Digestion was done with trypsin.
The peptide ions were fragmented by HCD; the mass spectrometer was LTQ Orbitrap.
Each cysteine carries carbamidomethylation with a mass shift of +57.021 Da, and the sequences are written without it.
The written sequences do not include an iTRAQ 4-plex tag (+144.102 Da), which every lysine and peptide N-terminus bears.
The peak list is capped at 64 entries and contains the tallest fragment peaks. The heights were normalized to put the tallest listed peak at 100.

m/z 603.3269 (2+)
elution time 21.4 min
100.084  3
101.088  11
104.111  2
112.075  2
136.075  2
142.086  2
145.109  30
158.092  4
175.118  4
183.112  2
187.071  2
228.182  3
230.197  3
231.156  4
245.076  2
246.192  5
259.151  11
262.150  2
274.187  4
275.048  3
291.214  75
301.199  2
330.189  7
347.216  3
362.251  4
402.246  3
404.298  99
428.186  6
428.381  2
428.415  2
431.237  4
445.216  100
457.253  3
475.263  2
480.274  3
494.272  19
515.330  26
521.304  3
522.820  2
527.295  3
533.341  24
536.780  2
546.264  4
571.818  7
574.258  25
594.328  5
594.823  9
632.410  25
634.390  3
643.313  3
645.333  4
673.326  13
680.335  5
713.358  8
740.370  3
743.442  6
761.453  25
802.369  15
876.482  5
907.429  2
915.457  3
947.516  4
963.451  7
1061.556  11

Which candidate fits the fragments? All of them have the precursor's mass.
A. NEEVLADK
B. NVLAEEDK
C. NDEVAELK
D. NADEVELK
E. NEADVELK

D fits best.

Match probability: 0.90
Interpreted peaks:
tag ion: 145.109
int. AD: 187.071
a1: 231.156
int. DE: 245.076
b1: 259.151
y1-NH3: 274.187
y1: 291.214
b2: 330.189
y2: 404.298
b3-NH3: 428.186
b3: 445.216
y3-H2O: 515.330
y3: 533.341
a4: 546.264
b4: 574.258
p-H2O++: 594.328
p-NH3++: 594.823
y4: 632.410
a5: 645.333
b5: 673.326
y5-H2O: 743.442
y5: 761.453
b6: 802.369
y6: 876.482
b7: 915.457
y7: 947.516